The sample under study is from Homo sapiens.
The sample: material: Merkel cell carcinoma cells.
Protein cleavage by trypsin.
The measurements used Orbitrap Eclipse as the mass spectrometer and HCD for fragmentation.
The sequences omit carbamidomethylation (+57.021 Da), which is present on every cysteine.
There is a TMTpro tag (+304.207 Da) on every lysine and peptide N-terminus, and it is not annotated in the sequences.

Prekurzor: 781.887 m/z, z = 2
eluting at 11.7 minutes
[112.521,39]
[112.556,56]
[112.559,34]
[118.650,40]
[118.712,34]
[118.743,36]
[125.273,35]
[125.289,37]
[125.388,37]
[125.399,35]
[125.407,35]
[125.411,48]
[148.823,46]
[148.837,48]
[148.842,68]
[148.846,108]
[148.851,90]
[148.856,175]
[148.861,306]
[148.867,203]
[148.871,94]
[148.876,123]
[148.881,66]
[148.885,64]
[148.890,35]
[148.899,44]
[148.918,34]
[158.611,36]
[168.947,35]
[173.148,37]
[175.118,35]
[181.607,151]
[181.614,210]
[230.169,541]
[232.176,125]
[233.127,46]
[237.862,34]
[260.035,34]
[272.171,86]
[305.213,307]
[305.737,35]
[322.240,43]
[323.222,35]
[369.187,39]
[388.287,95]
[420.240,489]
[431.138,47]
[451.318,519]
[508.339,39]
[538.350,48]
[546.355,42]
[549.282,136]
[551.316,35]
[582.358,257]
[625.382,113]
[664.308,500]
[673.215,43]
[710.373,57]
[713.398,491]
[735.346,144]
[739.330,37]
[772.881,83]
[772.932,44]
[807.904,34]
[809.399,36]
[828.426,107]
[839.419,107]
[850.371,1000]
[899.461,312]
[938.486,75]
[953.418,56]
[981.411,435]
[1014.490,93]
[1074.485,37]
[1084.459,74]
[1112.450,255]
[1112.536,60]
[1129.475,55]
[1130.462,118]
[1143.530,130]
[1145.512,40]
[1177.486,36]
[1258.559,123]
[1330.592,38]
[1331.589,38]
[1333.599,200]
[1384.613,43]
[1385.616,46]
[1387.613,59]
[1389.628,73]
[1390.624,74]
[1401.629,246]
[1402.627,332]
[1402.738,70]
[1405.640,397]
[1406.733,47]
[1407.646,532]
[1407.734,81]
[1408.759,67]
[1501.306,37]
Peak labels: 850.37 is b5; 451.32 is y1; 664.31 is b3; 713.40 is y3; 420.24 is b1; 981.41 is b6; 899.46 is y5; 305.21 is intact tag; 582.36 is y2; 1112.45 is b7; 735.35 is b4; 549.28 is b2; 1143.53 is y7; 828.43 is y4; 1014.49 is y6; 772.88 is prec-H2O^2; 1084.46 is a7; 953.42 is a6; 431.14 is int. EDAD
Sequences that fit: {"DEDADMMK": "99%"}
Explained intensity: 43% | Backbone bonds with an ion: 7 of 7 | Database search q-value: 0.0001 | Protein's organism: Homo sapiens